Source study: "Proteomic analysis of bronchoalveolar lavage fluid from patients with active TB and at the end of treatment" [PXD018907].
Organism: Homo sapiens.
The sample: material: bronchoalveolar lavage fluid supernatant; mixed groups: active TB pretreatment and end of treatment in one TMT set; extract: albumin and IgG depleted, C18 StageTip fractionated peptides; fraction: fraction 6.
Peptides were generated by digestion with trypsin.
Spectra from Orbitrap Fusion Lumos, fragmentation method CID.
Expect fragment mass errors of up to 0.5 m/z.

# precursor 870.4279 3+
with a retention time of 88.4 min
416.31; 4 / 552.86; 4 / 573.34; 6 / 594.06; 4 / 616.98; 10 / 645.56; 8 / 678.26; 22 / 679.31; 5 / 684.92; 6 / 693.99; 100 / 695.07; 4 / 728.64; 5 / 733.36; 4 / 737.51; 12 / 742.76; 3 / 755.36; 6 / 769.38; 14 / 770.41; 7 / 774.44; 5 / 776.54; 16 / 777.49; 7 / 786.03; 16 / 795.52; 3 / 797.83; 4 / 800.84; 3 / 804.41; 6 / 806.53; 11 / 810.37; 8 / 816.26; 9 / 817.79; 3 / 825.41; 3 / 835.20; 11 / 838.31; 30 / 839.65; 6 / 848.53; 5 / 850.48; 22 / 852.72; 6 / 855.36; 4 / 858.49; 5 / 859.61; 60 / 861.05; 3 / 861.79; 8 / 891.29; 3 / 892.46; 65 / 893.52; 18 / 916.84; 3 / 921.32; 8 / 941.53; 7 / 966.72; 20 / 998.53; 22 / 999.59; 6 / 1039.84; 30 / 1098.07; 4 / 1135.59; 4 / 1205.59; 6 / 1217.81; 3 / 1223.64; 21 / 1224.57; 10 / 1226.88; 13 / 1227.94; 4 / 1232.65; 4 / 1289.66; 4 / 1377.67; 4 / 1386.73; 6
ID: [TMT6plex]-WFDVDFPSPGPHGGDK[TMT6plex]ETY
Estimated confidence: 99%
PTMs: a TMT 6/10/11-plex tag on the N-terminus and a TMT 6/10/11-plex tag on K16 | Explained intensity: 70% | Cleavages seen: 14 of 18 | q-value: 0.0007 | From protein: Mucin-5AC (MUC5AC, P98088) | Protein's organism: Homo sapiens | Residues the ladder does not order: F2-D3, V4-D5, G14-D15, K16-E17
Assigned peaks: 416.31 [b1]; 616.98 [y9++]; 645.56 [y10++]; 678.26 [b3]; 679.31 [b3 isotope]; 693.99 [y11++]; 737.51 [y12++]; 769.38 [y4]; 770.41 [y4 isotope]; 776.54 [b17+++]; 786.03 [y13++]; 806.53 [b12++]; 810.37 [b18+++]; 835.20 [b13++]; 850.48 [y14-H2O++]; 859.61 [y14++]; 892.46 [b5]; 893.52 [b5 isotope]; 921.32 [b15++]; 941.53 [y6]; 966.72 [y16++]; 998.53 [y7]; 999.59 [y7 isotope]; 1135.59 [y8]; 1223.64 [b8]; 1224.57 [b8 isotope]; 1232.65 [y9]; 1289.66 [y10]; 1377.67 [b10]; 1386.73 [y11]